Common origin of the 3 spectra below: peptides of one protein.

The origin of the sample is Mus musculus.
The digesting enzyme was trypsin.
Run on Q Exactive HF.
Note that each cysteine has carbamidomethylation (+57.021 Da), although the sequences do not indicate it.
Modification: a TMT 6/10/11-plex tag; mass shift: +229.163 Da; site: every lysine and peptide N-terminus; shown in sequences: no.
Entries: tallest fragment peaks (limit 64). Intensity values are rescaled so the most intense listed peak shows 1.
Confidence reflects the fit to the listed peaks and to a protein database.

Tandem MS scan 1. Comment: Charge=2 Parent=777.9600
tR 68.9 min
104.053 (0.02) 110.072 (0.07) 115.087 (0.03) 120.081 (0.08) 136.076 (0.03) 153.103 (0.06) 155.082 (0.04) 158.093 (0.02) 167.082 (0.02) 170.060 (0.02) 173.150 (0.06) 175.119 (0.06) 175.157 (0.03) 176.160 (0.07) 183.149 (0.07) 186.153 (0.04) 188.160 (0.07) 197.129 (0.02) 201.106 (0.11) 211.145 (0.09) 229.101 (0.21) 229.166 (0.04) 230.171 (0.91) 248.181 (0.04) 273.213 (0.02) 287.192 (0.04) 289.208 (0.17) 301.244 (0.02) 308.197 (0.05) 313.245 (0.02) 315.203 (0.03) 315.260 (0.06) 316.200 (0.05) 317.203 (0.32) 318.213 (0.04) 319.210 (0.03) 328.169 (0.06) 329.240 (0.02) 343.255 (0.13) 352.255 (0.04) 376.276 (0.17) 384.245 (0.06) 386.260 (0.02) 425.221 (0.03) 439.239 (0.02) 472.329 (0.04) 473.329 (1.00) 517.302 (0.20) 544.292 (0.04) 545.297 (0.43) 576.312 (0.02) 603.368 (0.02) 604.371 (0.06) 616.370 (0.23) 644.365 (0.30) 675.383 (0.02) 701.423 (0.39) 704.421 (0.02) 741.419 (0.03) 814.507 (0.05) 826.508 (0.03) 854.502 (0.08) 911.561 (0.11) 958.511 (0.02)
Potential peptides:
1) SPMVPLPMPK (high)
Annotation:
mz,ion
473.33,y2
230.17,whole tag
545.30,b3
701.42,y4
317.20,b1
644.37,b4
616.37,a4
229.10,internal-PM
517.30,a3
376.28,y1
289.21,a1
201.11,internal-PM-CO
911.56,y6
211.15,internal-PL
854.50,b6
183.15,internal-PL-CO
604.37,y3
328.17,internal-PMV
308.20,internal-PLP
814.51,y5
826.51,a6
741.42,b5
425.22,internal-PMVP
439.24,internal-PLPM
386.26,a2
197.13,internal-VP
104.05,Imm-M

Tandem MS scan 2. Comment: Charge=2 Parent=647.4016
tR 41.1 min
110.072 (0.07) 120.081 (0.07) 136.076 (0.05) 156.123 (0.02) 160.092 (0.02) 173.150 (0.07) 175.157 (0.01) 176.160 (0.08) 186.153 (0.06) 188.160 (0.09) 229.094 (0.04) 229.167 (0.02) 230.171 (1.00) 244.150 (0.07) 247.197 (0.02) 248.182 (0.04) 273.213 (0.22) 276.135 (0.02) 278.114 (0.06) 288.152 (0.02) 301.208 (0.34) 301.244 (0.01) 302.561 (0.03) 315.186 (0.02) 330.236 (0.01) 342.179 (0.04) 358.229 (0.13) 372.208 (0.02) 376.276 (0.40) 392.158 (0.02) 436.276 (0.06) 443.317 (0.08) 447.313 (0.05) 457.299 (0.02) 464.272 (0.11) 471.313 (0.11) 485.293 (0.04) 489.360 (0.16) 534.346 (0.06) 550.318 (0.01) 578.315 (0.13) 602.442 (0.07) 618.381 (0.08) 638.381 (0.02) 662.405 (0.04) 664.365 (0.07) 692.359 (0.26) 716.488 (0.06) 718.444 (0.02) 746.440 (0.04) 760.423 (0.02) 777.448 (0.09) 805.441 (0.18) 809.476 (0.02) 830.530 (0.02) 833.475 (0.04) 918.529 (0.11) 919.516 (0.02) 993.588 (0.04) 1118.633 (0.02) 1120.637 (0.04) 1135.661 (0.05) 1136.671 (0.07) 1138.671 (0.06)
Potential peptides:
1) AYNNLIK (very high)
Annotation:
mz,ion
230.17,whole tag
376.28,y1
301.21,b1
692.36,b4
273.21,a1
805.44,b5
489.36,y2
578.32,b3
464.27,b2
918.53,b6
777.45,a5
602.44,y3
664.37,a4
436.28,a2
278.11,internal-YN
716.49,y4
136.08,Imm-Y
993.59,y6
342.18,internal-NNL
229.09,internal-NN
392.16,internal-YNN
830.53,y5
550.32,a3

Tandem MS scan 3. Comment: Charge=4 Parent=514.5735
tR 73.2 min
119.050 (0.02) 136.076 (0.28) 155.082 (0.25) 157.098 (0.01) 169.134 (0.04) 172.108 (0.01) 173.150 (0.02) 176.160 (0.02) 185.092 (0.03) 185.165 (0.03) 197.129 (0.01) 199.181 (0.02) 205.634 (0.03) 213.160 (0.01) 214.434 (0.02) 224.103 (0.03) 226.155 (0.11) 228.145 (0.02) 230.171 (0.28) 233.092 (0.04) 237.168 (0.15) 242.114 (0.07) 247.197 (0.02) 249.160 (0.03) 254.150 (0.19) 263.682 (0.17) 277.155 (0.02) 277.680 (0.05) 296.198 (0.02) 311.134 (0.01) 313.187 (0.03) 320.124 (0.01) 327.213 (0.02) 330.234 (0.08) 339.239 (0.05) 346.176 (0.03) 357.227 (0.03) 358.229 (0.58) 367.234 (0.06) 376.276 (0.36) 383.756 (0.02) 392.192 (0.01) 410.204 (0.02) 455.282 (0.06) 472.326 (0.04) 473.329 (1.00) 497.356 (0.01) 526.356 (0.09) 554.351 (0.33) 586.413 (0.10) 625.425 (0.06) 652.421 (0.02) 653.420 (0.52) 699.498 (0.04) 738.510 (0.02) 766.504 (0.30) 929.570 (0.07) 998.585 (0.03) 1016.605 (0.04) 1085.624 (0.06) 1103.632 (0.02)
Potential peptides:
1) QPVVIYSSPGVILPK (very high)
Annotation:
mz,ion
473.33,y2
358.23,b1
653.42,b4
376.28,y1
554.35,b3
766.50,b5
136.08,Imm-Y
230.17,whole tag
155.08,internal-PG
254.15,internal-PGV
237.17,y2++
586.41,y3
526.36,a3
330.23,a1
242.11,internal-SPG
929.57,b6
367.23,internal-PGVI
455.28,b2
625.43,a4
1085.62,b8-H2O
169.13,internal-PV-CO
1016.61,b7
699.50,y4
998.59,b7-H2O
185.17,internal-VI-CO
185.09,internal-SP
249.16,internal-IY-CO
224.10,internal-SPG-H2O
1103.63,b8
296.20,internal-PVV
738.51,a5
277.16,internal-IY
197.13,internal-PV
213.16,internal-VI
157.10,internal-GV

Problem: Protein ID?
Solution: Carnitine O-acetyltransferase (Crat, P47934).

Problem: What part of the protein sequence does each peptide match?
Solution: QPVVIYSSPGVILPK (112-126), AYNNLIK (262-268), SPMVPLPMPK (370-379).

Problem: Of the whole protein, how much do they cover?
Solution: The peptides include 32 of the 626 residues of the protein (5%).